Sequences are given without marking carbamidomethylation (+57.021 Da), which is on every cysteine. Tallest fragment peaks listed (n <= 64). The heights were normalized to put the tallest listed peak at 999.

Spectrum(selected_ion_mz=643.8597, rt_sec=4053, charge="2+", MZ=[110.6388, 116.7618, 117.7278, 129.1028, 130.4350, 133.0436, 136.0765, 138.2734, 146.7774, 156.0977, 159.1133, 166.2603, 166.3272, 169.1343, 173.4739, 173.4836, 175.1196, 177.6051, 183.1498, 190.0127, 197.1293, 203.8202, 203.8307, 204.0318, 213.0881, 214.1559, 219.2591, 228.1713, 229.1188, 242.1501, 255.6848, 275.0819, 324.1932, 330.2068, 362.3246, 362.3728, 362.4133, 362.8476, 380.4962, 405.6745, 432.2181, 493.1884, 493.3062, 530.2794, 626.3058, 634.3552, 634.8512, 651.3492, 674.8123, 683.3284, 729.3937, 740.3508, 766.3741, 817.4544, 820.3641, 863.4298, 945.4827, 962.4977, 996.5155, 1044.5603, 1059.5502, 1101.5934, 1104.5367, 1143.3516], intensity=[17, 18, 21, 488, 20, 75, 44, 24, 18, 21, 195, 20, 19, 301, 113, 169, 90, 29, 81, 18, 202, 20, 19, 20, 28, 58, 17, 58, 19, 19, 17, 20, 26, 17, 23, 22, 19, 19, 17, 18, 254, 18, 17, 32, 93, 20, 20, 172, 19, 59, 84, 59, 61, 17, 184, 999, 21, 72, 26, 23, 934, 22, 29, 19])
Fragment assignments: 175.1196: y1 | 651.3492: y5 | 766.3741: y6 | 863.4298: y7 | 432.2181: y7^2 | 962.4977: y8 | 1059.5502: y9 | 530.2794: y9^2 | 228.1713: b2 | 634.8512: p-H2O^2 | 169.1343: VP-CO internal | 197.1293: VP internal | 213.0881: PD internal | 229.1188: DL internal | 136.0765: imm Y
Proposed sequence: KVPVPDLEAYR - 99%
Mods: none | Formula: C59H95N15O17 | Intensity explained: 58% | Bond coverage: 6 of 10 | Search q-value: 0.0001 | Species: Nitratidesulfovibrio vulgaris | Stretches of unproven order: K1-V2, L7-Y10

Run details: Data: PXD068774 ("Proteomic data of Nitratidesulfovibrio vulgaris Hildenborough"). Organism(s): Nitratidesulfovibrio vulgaris str. Hildenborough. Sample details: strain: Hildenborough DSM 644; material: whole cell pellet; treatment: no sulfamethoxazole; dose: 0 µM; medium: hydrogen, acetate, sulfate; time: day 31, late stationary phase; extract: tryptic digest of crude extract. enzyme=trypsin. Instrument: Orbitrap Fusion, HCD.